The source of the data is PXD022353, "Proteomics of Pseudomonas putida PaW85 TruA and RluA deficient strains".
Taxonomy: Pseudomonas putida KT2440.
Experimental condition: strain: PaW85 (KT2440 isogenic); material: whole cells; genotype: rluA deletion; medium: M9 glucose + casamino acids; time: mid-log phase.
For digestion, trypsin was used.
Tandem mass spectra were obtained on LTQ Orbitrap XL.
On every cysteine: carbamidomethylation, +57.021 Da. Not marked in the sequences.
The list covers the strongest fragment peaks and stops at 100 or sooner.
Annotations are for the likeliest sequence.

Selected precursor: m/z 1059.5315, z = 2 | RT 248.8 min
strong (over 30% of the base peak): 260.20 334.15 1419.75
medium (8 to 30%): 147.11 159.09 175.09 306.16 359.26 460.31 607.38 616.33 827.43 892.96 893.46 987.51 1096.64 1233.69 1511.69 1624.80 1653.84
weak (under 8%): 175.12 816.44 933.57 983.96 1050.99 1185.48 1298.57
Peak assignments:
147.11 y(1) +K
260.20 y(2) +L
359.26 y(3) +V
460.31 y(4) +T
607.38 y(5) +F
933.57 y(8) +INV
1096.64 y(9) +Y
1233.69 y(10) +H
1419.75 y(12) +GE
827.43 y(14)++ +SF
892.96 y(15)++ +M
334.15 b(2) +FW
1185.48 b(9)
1298.57 b(10) +I
306.16 a(2)
159.09 immonium W
893.46 y(15)++ isotope
First choice: FWMSFGEHYINVFTVLK
Estimated confidence: very strong, 99%
Formula: C104H144N22O24S; Theoretical neutral mass: 2117.0445 Da; Intensity explained: 76%; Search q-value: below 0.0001; Protein match: Saccharopine dehydrogenase (PP_2928, Q88IS1); Residues: 257-273; Taxon: Pseudomonas putida; Observed mass: 2117.048 Da